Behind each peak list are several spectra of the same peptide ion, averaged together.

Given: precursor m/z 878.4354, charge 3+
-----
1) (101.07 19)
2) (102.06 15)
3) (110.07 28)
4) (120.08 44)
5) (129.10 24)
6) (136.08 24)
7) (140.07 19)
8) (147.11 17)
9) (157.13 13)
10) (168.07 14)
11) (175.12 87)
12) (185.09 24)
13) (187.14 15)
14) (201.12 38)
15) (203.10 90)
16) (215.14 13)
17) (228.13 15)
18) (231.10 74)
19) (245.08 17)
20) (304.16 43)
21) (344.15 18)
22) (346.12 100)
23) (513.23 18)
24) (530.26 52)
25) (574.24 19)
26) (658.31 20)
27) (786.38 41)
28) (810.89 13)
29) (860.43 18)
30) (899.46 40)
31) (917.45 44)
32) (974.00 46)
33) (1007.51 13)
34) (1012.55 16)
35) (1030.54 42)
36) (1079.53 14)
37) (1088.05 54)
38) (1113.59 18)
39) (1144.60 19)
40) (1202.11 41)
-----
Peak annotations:
m/z 175.12: y1 +R
m/z 304.16: y2 +E
m/z 530.26: y4 +PE
m/z 658.31: y5 +Q
m/z 786.38: y6 +Q
m/z 899.46: y7 +L
m/z 1012.55: y8 +L
m/z 1113.59: y9 +T
m/z 810.89: y13^2
m/z 860.43: y14^2 +V
m/z 917.45: y15^2 +N
m/z 974.00: y16^2 +I
m/z 1030.54: y17^2 +L
m/z 1088.05: y18^2 +D
m/z 1144.60: y19^2 +I
m/z 1202.11: y20^2 +D
m/z 231.10: b2 +TE
m/z 346.12: b3 +D
m/z 574.24: b5 +ID
m/z 513.23: y4-17
m/z 1079.53: y18-17^2
m/z 203.10: a2
m/z 187.14: int. TL-28
m/z 215.14: int. TL
m/z 228.13: int. IN
m/z 245.08: int. ED
m/z 344.15: int. DID
m/z 101.07: imm(Q)
m/z 102.06: imm(E)
Shortlist:
- TEDIDLINVINEETLLQQPEER, carrying a sodium ion in place of a proton (+21.982 Da) at an undetermined site [99%]
From protein: Hydroxyacylglutathione hydrolase GloB (gloB, P0AC84)
Position in protein: 219-240
Taxon: Escherichia coli

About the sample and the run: The biological material was derived from Escherichia coli. Fragmentation was carried out by HCD.